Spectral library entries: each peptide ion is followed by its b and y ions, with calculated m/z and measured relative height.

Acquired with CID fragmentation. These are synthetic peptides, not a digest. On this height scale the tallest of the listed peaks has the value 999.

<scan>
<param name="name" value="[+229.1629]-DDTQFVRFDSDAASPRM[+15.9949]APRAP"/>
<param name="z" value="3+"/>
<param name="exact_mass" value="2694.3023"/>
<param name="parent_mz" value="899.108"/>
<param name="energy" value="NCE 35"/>
<m_z>570.801 880.928 671.830 1555.723 460.224 778.365 677.335 1353.664 802.878 849.402 1118.550 1177.058</m_z>
<h>999 875 750 625 500 500 375 375 250 250 250 125</h>
<ann>"y11^2+" "y16^2+" "y13^2+" "b11" "b2" "b11^2+" "b9^2+" "b9" "y15^2+" "b13^2+" "y20^2+" "b19^2+"</ann>
</scan>

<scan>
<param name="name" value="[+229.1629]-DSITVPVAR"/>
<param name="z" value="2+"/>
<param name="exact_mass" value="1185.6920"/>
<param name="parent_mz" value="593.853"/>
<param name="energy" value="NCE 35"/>
<m_z>745.429 842.509 345.197 646.361 442.277 642.393 1012.588 941.551 545.313 755.477 432.229 541.346 175.119 421.758 246.156 271.176</m_z>
<h>999 719 380 370 340 340 300 250 230 220 210 130 110 80 20 10</h>
<ann>"b5" "y8" "b1" "b4" "y4" "y6" "b8" "b7" "b3" "y7" "b2" "y5" "y1" "y8^2+" "y2" "y5^2+"</ann>
</scan>

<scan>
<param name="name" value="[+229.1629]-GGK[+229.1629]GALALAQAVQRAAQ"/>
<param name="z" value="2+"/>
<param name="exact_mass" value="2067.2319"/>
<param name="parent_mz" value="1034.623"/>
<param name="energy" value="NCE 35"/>
<m_z>961.589 1126.735 942.614 890.552 926.070 1013.651 698.937 663.419 829.530 891.531 1367.775 1055.596 1325.831 1197.772 1239.717 812.501 701.471 748.472 1396.868 1495.936 743.416 599.390 758.492 871.474 563.820 863.020 1310.754 672.379 1623.995 573.310 445.252 471.759 1782.055 655.881 1725.033 620.362 1922.170</m_z>
<h>999 719 709 509 470 460 440 390 360 350 310 260 260 250 220 210 180 180 180 180 170 150 140 130 120 100 100 90 80 60 40 40 40 20 20 10 10</h>
<ann>"b16^2+" "b8" "b6" "b14^2+" "b15^2+" "b7" "b11^2+" "b10^2+" "b5" "y16^2+" "y14" "y10" "b10" "b9" "y12" "b13^2+" "b3" "b12^2+" "b11" "b12" "y7" "b9^2+" "b4" "y8" "y11^2+" "y15^2+" "y13" "y6" "b13" "y5" "y4" "y9^2+" "y16" "y13^2+" "y15" "y12^2+" "b16"</ann>
</scan>

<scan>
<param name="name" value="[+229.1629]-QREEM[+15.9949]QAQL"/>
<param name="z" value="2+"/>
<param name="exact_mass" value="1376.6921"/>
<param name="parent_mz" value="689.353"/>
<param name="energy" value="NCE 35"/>
<m_z>623.806 559.777 772.415 514.330 1118.546 643.372 524.258 606.292 919.451 386.711 1020.478 1047.509 260.160 331.198 460.229 358.229 510.743</m_z>
<h>999 210 100 90 90 70 50 40 40 30 30 30 20 20 20 10 10</h>
<ann>"b8^2+" "b7^2+" "b4" "b2" "b7" "b3" "b6^2+" "y5" "b5" "b4^2+" "y8" "b6" "y2" "y3" "b5^2+" "b1" "y8^2+"</ann>
</scan>

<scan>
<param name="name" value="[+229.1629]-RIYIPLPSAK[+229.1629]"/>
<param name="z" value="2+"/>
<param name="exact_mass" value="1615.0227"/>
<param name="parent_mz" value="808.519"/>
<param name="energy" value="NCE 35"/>
<m_z>631.398 841.534 985.640 775.503 376.276 1230.766 386.271 662.419 954.619 1240.761 447.313 1117.682 744.482 1169.724 534.345 499.355 872.556 620.884 1082.692 493.323 585.366</m_z>
<h>999 859 380 330 180 170 150 150 120 120 100 100 80 60 40 30 30 20 20 10 10</h>
<ann>"y4" "y6" "b6" "b4" "y1" "y9" "b1" "b3" "y7" "b9" "y2" "y8" "y5" "b8" "y3" "b2" "b5" "b9^2+" "b7" "b6^2+" "b8^2+"</ann>
</scan>

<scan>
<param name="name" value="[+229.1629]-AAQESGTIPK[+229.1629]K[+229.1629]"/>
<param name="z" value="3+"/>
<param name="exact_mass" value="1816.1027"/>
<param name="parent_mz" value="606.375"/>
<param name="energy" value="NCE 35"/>
<m_z>830.586 594.889 415.797 376.276 758.959 472.339 874.447 629.346 723.440 987.531 500.303 659.411 551.373 301.207 721.424 522.863 716.378 773.399 372.244 733.534 943.670 1084.584 367.270 1101.740</m_z>
<h>999 420 390 200 180 140 140 120 100 100 90 90 80 70 70 50 50 50 40 30 30 20 10 10</h>
<ann>"y3" "y7^2+" "y3^2+" "y1" "y10^2+" "y4^2+" "b7" "b4" "y9^2+" "b8" "b3" "y8^2+" "y6^2+" "b1" "b10^2+" "y5^2+" "b5" "b6" "b2" "y2" "y4" "b9" "y2^2+" "y6"</ann>
</scan>

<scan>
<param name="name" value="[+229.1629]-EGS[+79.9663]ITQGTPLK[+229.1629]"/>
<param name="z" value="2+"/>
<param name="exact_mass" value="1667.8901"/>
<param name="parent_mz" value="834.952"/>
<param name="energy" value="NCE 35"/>
<m_z>586.413 376.276 744.482 1086.672 973.588 872.540 925.423 1293.629 359.213 687.460 797.364 982.444 1083.492 416.234 489.360 655.850 1310.692 487.298 583.233 696.317 1180.545 1253.670 543.840</m_z>
<h>999 500 490 420 390 190 180 180 170 150 140 70 70 60 60 50 50 40 40 40 30 30 20</h>
<ann>"y3" "y1" "y5" "y8" "y7" "y6" "b6" "b10" "b1" "y4" "b5" "b7" "b8" "b2" "y2" "y10^2+" "y10" "y7^2+" "b3" "b4" "b9" "y9" "y8^2+"</ann>
</scan>

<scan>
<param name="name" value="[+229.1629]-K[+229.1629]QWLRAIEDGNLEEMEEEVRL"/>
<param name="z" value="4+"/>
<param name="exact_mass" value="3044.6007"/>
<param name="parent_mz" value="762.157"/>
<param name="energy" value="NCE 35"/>
<m_z>671.383 715.487 714.397 885.507 801.091 533.652 645.357 590.674 628.368 887.119 1071.091 905.440 1006.570 1034.482 774.399 844.105 742.461 942.049 799.975 972.176 828.485 724.340 920.142 1163.525 516.314 387.271 695.830 902.917 585.879 587.428 288.203 387.703 517.745 552.659 677.940 938.436 1014.650 1016.486 1136.612 495.310 507.829 582.266 638.808 846.375 901.566 1166.068 358.247 451.287 452.296 453.223 621.398 1073.028 1447.673 781.854 1201.133 1265.654 1276.609</m_z>
<h>999 939 518 481 433 421 421 409 397 373 337 265 265 265 241 241 229 229 205 205 169 132 120 120 108 96 96 72 60 60 48 48 48 48 48 48 48 48 48 36 36 36 36 36 36 36 24 24 24 24 24 24 24 12 12 12 12</h>
<ann>"b13^3+" "b2" "b14^3+" "b11^2+" "b16^3+" "b9^3+" "y5" "b11^3+" "b12^3+" "b18^3+" "b14^2+" "y7" "b13^2+" "y8" "y6" "b17^3+" "b8^2+" "b12^2+" "b9^2+" "b20^3+" "b10^2+" "y12^2+" "b19^3+" "y9" "y4" "y3" "y11^2+" "y15^2+" "b5^2+" "b1" "y2" "y6^2+" "y8^2+" "b10^3+" "b7^2+" "y16^2+" "b4" "y17^2+" "b15^2+" "b8^3+" "b4^2+" "y9^2+" "y10^2+" "y14^2+" "b3" "y19^2+" "b2^2+" "b3^2+" "b7^3+" "y7^2+" "b6^2+" "y18^2+" "y12" "y13^2+" "b16^2+" "b17^2+" "y10"</ann>
</scan>

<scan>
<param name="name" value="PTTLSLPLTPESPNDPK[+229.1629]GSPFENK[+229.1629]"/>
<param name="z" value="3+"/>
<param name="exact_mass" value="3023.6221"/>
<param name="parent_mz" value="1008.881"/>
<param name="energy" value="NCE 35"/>
<m_z>1206.644 1051.052 731.427 1306.702 1101.576 1263.186 1461.847 938.004 613.356 894.488 924.540 845.962 950.514 1158.118 1563.790 376.276 619.361 863.482 1081.581 475.761 500.271 788.940 823.492 1038.065 1203.641 1325.184 1363.244 413.239 490.319 766.430 1130.107 1150.635 1237.667 1268.163 1334.720 1464.292 1787.969</m_z>
<h>999 323 272 141 121 121 111 91 71 71 61 50 50 50 50 30 30 30 30 20 20 20 20 20 20 20 20 10 10 10 10 10 10 10 10 10 10</h>
<ann>"y18^2+" "y15^2+" "y9^2+" "y20^2+" "y16^2+" "y19^2+" "y9" "y13^2+" "b6" "y12^2+" "b9" "y11^2+" "y6" "y17^2+" "b15" "y1" "y3" "y5" "b19^2+" "y6^2+" "b5" "y10^2+" "b8" "b18^2+" "b21^2+" "b23^2+" "y21^2+" "b4" "y2" "y4" "b20^2+" "b11" "b12" "b22^2+" "b13" "y23^2+" "y12"</ann>
</scan>

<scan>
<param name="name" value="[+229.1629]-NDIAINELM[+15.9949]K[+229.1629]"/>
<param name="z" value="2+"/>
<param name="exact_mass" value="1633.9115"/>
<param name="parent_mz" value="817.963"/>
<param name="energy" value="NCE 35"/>
<m_z>459.240 1112.615 572.324 1176.686 999.531 756.445 1063.602 643.361 879.481 376.276 636.395 992.565 1259.650 870.488 523.311 1291.713 344.213 765.438 588.847</m_z>
<h>999 589 460 450 400 390 340 300 300 250 160 150 150 130 90 90 70 50 10</h>
<ann>"b2" "b8" "b3" "y8" "b7" "b5" "y7" "b4" "y5" "y1" "y3" "y6" "b9" "b6" "y2" "y9" "b1" "y4" "y8^2+"</ann>
</scan>

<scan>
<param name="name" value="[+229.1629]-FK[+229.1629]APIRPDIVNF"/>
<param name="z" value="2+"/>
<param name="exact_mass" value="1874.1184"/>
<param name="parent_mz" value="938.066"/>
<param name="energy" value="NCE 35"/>
<m_z>692.429 855.527 798.505 805.534 748.971 734.497 1070.599 860.462 749.951 1141.636 586.389 1171.772 902.586 1015.670 1498.894 377.239 704.361 571.322 634.916 973.547 1383.851</m_z>
<h>999 330 200 160 150 140 120 110 80 80 70 50 40 40 30 20 20 10 10 10 10</h>
<ann>"b8^2+" "b11^2+" "b10^2+" "b3" "b9^2+" "b2" "y9" "y7" "y11^2+" "y10" "b6^2+" "b6" "b4" "b5" "y11" "b1" "y6" "y10^2+" "b7^2+" "y8" "b8"</ann>
</scan>